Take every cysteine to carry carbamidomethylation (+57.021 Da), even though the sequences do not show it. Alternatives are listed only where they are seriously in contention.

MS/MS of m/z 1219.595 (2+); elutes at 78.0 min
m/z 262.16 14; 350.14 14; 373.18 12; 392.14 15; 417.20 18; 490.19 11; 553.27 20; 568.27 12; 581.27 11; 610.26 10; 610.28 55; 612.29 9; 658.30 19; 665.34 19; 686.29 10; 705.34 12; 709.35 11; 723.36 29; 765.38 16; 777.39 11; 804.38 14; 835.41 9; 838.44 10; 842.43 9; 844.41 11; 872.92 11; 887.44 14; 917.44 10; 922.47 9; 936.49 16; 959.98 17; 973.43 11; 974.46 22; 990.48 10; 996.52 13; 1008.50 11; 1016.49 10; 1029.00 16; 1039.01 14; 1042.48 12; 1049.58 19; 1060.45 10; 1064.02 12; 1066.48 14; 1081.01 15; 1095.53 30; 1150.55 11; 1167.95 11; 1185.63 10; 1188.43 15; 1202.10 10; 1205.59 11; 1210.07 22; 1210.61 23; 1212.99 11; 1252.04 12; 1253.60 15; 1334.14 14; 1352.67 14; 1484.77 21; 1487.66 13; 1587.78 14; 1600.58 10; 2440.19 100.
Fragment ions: y4 553.27; y5 +G 610.28; y6 +L 723.36; y10 1185.63; y13 +GEI 1484.77; y16++ +TST 887.44; y19++ +N(+0.98)ST 1039.01; y20++ +L 1095.53; b12 1253.60; b13 +V 1352.67; p-H2O++ 1210.61; internal-TLN(+0.98)S 417.20
Candidates, best first:
1. FTLN(+0.98)STTSTGEIVISYLGYENK	low
Precursor neutral mass: 2437.175 Da

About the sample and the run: Sample: Flavobacterium johnsoniae. Conditions of this sample: medium: CYE medium. Protease used: trypsin. Data were collected on timsTOF Pro.